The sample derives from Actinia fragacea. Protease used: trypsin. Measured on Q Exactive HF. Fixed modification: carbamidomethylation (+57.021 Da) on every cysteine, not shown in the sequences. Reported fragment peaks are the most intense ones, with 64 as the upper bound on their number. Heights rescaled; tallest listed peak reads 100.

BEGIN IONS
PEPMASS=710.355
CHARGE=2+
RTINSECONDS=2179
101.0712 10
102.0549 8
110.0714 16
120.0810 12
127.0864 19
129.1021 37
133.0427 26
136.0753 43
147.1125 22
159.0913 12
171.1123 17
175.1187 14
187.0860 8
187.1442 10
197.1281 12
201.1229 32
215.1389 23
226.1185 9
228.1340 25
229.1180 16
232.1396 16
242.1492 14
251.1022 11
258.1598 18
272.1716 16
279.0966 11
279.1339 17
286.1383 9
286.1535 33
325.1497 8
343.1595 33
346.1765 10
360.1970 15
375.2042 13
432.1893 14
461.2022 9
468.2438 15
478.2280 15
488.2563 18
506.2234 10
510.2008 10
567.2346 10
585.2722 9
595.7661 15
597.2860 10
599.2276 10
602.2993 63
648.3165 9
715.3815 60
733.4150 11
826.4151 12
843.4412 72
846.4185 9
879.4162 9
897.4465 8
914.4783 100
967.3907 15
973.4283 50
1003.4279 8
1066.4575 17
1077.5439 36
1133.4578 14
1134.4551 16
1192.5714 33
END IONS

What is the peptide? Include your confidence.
{"GGLDYAQLNQQGR": "99%"}

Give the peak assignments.
101.0712 = immonium Q, 136.0753 = immonium Y, 171.1123 = internal GL, 175.1187 = y1, 201.1229 = internal LD-28, 228.1340 = b3, 229.1180 = internal LD, 232.1396 = y2, 242.1492 = internal QL, 251.1022 = internal DY-28, 279.0966 = internal DY, 286.1383 = internal GLD, 325.1497 = b4-18, 343.1595 = b4, 360.1970 = y3, 478.2280 = a5, 488.2563 = y4, 506.2234 = b5, 585.2722 = y5-17, 602.2993 = y5, 715.3815 = y6, 826.4151 = y7-17, 843.4412 = y7, 897.4465 = y8-17, 914.4783 = y8, 1077.5439 = y9, 1192.5714 = y10

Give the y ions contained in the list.
y1, y2, y3, y4, y5, y6, y7, y8, y9 and y10.

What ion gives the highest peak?
At m/z 914.4783: y8, corresponding to the last 8 residues (AQLNQQGR), charge 1+.

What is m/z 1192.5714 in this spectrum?
What appears at m/z 1192.5714 is y10, namely the last 10 residues (DYAQLNQQGR), charge 1+.